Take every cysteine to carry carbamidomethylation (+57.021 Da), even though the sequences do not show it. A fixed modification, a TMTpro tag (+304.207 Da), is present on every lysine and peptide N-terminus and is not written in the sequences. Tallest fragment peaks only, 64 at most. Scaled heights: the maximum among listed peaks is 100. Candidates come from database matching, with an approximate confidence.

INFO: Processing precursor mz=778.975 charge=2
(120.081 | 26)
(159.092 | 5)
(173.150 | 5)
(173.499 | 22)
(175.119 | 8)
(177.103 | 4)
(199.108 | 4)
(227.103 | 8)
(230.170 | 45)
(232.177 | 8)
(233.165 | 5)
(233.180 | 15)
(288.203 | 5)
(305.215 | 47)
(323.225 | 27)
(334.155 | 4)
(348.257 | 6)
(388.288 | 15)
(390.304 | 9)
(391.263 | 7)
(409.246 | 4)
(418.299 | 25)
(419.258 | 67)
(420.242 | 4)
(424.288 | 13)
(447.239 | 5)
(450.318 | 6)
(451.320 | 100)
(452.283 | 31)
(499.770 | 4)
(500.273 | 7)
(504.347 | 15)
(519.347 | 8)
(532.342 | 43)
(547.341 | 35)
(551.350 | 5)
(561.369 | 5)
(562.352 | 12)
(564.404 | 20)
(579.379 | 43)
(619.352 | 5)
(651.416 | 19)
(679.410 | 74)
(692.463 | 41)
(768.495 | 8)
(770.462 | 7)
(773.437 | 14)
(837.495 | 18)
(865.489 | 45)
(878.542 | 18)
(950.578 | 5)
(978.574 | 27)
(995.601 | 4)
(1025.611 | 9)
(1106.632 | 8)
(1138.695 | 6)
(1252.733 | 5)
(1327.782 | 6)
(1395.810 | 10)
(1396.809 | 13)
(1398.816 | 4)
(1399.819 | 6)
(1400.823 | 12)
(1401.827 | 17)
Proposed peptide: NLFWIQK
Conf.: 99%
Formula: C63[13C]14H119N13[15N]4O16
Calculated mass: 1555.9372 Da
Matched intensity: 59%
Bond coverage: 6 of 6
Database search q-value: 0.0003
Protein: N-acetyltaurine hydrolase (Pter, Q63530)
Location: 56-62
Ions assigned:
(120.081 | 26) [imm(F)]
(159.092 | 5) [imm(W)]
(173.150 | 5) [n/a]
(173.499 | 22) [n/a]
(175.119 | 8) [n/a]
(177.103 | 4) [n/a]
(199.108 | 4) [n/a]
(227.103 | 8) [n/a]
(230.170 | 45) [n/a]
(232.177 | 8) [n/a]
(233.165 | 5) [n/a]
(233.180 | 15) [n/a]
(288.203 | 5) [n/a]
(305.215 | 47) [whole tag]
(323.225 | 27) [n/a]
(334.155 | 4) [internal FW]
(348.257 | 6) [n/a]
(388.288 | 15) [n/a]
(390.304 | 9) [n/a]
(391.263 | 7) [a1]
(409.246 | 4) [n/a]
(418.299 | 25) [n/a]
(419.258 | 67) [b1]
(420.242 | 4) [n/a]
(424.288 | 13) [n/a]
(447.239 | 5) [internal LFW]
(450.318 | 6) [n/a]
(451.320 | 100) [y1]
(452.283 | 31) [n/a]
(499.770 | 4) [n/a]
(500.273 | 7) [n/a]
(504.347 | 15) [a2]
(519.347 | 8) [n/a]
(532.342 | 43) [b2]
(547.341 | 35) [n/a]
(551.350 | 5) [n/a]
(561.369 | 5) [y2-18]
(562.352 | 12) [y2-17]
(564.404 | 20) [n/a]
(579.379 | 43) [y2]
(619.352 | 5) [n/a]
(651.416 | 19) [a3]
(679.410 | 74) [b3]
(692.463 | 41) [y3]
(768.495 | 8) [n/a]
(770.462 | 7) [precursor-17^2]
(773.437 | 14) [n/a]
(837.495 | 18) [a4]
(865.489 | 45) [b4]
(878.542 | 18) [y4]
(950.578 | 5) [a5]
(978.574 | 27) [b5]
(995.601 | 4) [n/a]
(1025.611 | 9) [y5]
(1106.632 | 8) [b6]
(1138.695 | 6) [y6]
(1252.733 | 5) [n/a]
(1327.782 | 6) [n/a]
(1395.810 | 10) [n/a]
(1396.809 | 13) [n/a]
(1398.816 | 4) [n/a]
(1399.819 | 6) [n/a]
(1400.823 | 12) [n/a]
(1401.827 | 17) [n/a]

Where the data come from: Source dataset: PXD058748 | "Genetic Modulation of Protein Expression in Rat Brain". The material is from Rattus norvegicus. Experimental condition: material: whole brain. Proteins were digested with trypsin. The peptide ions were fragmented by HCD; the mass spectrometer was Orbitrap Fusion.